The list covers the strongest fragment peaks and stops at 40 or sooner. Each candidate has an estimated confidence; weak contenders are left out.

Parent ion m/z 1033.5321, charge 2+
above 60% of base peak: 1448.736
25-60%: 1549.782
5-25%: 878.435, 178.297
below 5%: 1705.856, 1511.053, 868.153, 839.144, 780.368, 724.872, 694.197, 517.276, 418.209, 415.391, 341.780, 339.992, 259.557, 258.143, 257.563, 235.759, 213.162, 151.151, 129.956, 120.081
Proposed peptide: AFAAGVTPAQC[Carbamidomethyl]FEMLALIR
Match confidence: low
Observed mass: 2065.050 Da
Peak assignments: 1448.736 is y12, 1549.782 is y13, 418.209 is b5, 517.276 is b6, 724.872 is y12++, 258.143 is internal GVT, 120.081 is Imm-F

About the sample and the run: Proteolysis: trypsin. Mass spectrometer: Orbitrap Fusion Lumos. Note that fragments of known charge are reported as if singly charged.